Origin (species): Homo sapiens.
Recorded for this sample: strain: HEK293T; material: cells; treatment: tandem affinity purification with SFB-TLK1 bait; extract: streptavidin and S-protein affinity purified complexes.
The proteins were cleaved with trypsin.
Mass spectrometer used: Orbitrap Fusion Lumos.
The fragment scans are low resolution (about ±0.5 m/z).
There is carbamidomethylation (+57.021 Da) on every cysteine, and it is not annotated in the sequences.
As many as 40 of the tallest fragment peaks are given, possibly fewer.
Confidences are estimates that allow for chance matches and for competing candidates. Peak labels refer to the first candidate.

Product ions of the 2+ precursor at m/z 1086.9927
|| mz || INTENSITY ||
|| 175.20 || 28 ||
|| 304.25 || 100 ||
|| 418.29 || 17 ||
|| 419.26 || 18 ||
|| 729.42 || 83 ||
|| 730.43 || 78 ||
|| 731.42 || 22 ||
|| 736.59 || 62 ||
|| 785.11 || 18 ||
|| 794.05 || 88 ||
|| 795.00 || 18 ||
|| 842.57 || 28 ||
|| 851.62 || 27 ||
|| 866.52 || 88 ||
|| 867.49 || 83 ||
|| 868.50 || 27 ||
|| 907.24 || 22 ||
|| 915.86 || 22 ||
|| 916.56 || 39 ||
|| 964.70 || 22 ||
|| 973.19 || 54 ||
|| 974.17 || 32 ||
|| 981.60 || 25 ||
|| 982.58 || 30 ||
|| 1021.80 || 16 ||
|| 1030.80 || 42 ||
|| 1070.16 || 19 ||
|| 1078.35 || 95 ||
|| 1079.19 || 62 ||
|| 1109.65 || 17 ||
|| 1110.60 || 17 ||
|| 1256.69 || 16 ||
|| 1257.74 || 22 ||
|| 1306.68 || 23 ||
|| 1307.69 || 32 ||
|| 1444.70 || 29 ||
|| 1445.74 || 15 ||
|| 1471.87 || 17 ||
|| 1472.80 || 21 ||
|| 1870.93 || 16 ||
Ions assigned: 175.20 (y1+) | 304.25 (y2+) | 418.29 (y3+) | 729.42 (y6+) | 736.59 (y12++) | 785.11 (y13-H2O++) | 794.05 (y13++) | 842.57 (y14-H2O++) | 851.62 (y14++) | 866.52 (y7+) | 907.24 (y15-H2O++) | 915.86 (y15++) | 973.19 (y16++) | 981.60 (y8+) | 1021.80 (y17-H2O++) | 1030.80 (y17++) | 1078.35 (parent-H2O++) | 1109.65 (y9+) | 1256.69 (y10+) | 1307.69 (b11+) | 1444.70 (b12+) | 1445.74 (b12+ isotope) | 1471.87 (y12+)
Plausible peptides:
- IN[+0.9840]NEDN[+0.9840]SQFKDHPTLNER (prob. 0.55)
- INN[+0.9840]EDN[+0.9840]SQFKDHPTLNER (prob. 0.15)
- IN[+0.9840]NEDNSQ[+0.9840]FKDHPTLNER (prob. 0.05)
- INNEDN[+0.9840]SQ[+0.9840]FKDHPTLNER (prob. 0.05)
- anything else (prob. 0.20)
The site of the modification is ambiguous.
From protein: Serine/threonine-protein kinase tousled-like 1 (TLK1, Q9UKI8); Organism: Homo sapiens